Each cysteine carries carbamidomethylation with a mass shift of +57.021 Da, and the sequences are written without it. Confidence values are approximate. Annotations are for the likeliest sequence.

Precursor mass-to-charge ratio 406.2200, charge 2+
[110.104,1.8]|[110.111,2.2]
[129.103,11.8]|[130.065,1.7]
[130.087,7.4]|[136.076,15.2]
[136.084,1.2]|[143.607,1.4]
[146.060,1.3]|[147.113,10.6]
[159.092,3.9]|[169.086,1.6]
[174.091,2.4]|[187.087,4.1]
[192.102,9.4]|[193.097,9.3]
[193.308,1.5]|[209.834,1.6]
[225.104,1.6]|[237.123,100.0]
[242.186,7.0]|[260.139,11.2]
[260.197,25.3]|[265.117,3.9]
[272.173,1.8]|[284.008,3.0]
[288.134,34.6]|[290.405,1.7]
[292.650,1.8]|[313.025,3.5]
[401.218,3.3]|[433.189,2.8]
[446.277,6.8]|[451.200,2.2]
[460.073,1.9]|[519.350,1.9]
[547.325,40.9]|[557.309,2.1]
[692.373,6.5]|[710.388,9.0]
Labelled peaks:
m/z 129.103: y1-H2O
m/z 130.087: y1-NH3
m/z 136.076: immonium Y
m/z 147.113: y1
m/z 159.092: immonium W
m/z 237.123: a2
m/z 242.186: y2-H2O
m/z 260.139: int TW-CO
m/z 260.197: y2
m/z 265.117: b2
m/z 288.134: int TW
m/z 401.218: int TWL
m/z 433.189: int YTW-H2O
m/z 446.277: y3
m/z 451.200: int YTW
m/z 547.325: y4
m/z 692.373: y5-H2O
m/z 710.388: y5
Leading candidate: TYTWLK
Confidence: 99%
Alternative assignments: -
Monoisotopic mass: 810.4276 Da
Protein: CD109 antigen (CD109, Q6YHK3)
Location: 1013-1018
Precursor neutral mass: 810.425 Da
Order not shown by the fragments: none

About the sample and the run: The biological material was derived from Homo sapiens. Proteins were cut into peptides with trypsin. The fragments were produced by HCD.